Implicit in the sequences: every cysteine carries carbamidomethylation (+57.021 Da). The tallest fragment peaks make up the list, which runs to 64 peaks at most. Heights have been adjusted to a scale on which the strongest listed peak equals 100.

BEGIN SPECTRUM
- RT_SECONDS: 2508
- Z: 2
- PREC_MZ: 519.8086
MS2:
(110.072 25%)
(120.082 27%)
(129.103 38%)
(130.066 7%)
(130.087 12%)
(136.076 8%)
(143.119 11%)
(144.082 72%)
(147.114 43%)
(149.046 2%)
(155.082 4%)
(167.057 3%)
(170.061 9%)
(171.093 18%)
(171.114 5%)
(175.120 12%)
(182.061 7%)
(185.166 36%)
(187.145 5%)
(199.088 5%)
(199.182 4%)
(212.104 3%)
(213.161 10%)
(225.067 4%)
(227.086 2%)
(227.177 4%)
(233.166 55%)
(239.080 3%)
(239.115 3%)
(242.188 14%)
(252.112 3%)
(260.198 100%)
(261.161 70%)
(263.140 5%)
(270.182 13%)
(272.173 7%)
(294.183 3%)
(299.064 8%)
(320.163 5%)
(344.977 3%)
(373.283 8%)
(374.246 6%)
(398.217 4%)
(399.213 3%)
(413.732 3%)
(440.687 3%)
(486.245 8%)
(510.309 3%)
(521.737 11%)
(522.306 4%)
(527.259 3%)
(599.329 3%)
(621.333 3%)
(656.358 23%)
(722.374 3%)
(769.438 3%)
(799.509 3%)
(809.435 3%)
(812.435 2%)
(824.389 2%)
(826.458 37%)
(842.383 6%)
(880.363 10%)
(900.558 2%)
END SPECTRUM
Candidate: VIGIGLSHSR - 0.99
Modifications: none
Calculated monoisotopic mass: 1037.5982 Da
Explained intensity: 24%
Cleavages seen: 7 of 9
Protein: Acetyl-CoA carboxylase (ACC1, A0A1D8PRR7)
Location: 1002-1011
Protein's organism: Candida albicans
Fragment matches:
ion	m/z
y1	175.120
y3	399.213
y4	486.245
y5	599.329
y6	656.358
y7	769.438
y8	826.458
y8(2+)	413.732
b2	213.161
b3	270.182
y6-NH3(2+)	320.163
y8-NH3	809.435
a2	185.166
a3	242.188
imm H	110.072

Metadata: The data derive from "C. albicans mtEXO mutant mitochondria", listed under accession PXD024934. Sample origin: Candida albicans. The sample: material: isolated mitochondria; extract: FASP trypsin digest. Enzyme: trypsin. Setup: LTQ Orbitrap Elite, HCD.